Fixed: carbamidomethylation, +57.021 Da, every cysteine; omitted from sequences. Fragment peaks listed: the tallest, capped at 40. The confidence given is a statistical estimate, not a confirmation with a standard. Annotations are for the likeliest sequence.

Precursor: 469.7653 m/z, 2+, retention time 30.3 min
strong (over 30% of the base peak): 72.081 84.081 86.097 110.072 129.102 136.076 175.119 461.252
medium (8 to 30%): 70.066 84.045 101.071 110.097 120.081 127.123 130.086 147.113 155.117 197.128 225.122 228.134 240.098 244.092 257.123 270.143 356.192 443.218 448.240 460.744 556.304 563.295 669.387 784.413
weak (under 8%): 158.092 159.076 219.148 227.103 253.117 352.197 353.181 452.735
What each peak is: 461.25 (precursor-NH3 2+), 175.12 (y1), 86.10 (imm. L/I), 84.08 (imm. K-NH3), 110.07 (imm. H), 669.39 (y5), 155.12 (b1), 784.41 (y6), 556.30 (y4), 127.12 (a1), 270.14 (b2), 443.22 (y3), 253.12 (b2-NH3), 158.09 (y1-NH3)
Match: (+26)-KDILMHR
P(correct): 0.85
Mods: an acetaldehyde adduct on the N-terminus; Intensity explained: 49%; Bond coverage: 5 of 6; Protein match: Cytosolic non-specific dipeptidase (Cndp2, Q9D1A2); Residues: 302-308; Taxon: Mus musculus; Neutral mass: 937.516 Da

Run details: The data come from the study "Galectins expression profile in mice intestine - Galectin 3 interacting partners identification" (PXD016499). The origin of the sample is Mus musculus. Experimental condition: strain: C57BL/6; material: jejunum enterocytes. Digestion protease: trypsin. Note that fragmentation was by HCD.